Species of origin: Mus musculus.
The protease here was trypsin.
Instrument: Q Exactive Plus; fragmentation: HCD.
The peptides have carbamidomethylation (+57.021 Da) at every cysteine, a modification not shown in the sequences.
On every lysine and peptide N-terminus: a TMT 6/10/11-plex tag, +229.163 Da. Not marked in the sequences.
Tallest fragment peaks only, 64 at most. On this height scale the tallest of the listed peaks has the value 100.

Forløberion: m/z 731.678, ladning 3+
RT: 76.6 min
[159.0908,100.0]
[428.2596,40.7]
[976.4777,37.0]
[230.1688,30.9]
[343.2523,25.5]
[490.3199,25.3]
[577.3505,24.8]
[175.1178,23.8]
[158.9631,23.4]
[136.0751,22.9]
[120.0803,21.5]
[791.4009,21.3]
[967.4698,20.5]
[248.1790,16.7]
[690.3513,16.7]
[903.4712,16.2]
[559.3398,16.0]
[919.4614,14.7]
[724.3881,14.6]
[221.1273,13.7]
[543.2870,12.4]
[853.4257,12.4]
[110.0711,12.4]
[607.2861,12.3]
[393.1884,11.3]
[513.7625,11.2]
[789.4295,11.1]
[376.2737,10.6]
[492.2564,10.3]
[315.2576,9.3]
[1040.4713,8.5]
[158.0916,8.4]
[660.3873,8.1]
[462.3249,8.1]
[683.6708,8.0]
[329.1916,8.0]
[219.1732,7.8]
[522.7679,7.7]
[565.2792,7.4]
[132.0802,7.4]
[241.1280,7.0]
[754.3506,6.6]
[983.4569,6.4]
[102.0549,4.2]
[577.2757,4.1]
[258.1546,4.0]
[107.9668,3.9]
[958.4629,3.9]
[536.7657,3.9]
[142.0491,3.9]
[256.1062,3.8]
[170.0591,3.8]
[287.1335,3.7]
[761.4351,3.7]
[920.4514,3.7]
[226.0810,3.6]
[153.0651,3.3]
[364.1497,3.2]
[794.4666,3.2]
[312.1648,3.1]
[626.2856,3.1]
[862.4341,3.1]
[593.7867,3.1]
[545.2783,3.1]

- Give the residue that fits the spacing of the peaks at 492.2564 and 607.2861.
  That is a gap of 115.0297, so it matches aspartate (D) (residue mass 115.0269).

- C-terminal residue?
  Arginine [R].

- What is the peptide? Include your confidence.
  LFSM[+15.9949]ENWGGATFDVAM[+15.9949]R
Chance of being right: 0.99

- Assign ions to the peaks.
  y1 +R at 175.1178, y3 +AM[+15.9949] at 393.1884, y4 +V at 492.2564, y5 +D at 607.2861, y6 +F at 754.3506, y9 +GAT at 983.4569, y10 +G at 1040.4713, b1 +L at 343.2523, b2 +F at 490.3199, b3 +S at 577.3505, b4 +M[+15.9949] at 724.3881, b5 +E at 853.4257, b6 +N at 967.4698, y1-NH3 at 158.0916, y2-CH4SO at 258.1546, y2-NH3++ at 153.0651, y3-CH4SO at 329.1916, y4-CH4SO at 428.2596, y5-CH4SO at 543.2870, y6-CH4SO at 690.3513, y7-CH4SO at 791.4009, y8-CH4SO at 862.4341, y9-CH4SO at 919.4614, y10-CH4SO at 976.4777, b3-H2O at 559.3398, b4-CH4SO at 660.3873, b5-CH4SO at 789.4295, b6-CH4SO at 903.4712, a1 at 315.2576, a2 at 462.3249, internal-GGAT at 287.1335, internal-TFD at 364.1497, imm(E) at 102.0549, imm(F) at 120.0803, imm(W) at 159.0908, tag ion at 230.1688

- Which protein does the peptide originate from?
  Pyruvate carboxylase, mitochondrial (Pc, Q05920), residues 601 to 617; it is shared, with other genes numbering 1.

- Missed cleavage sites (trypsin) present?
  No missed cleavages.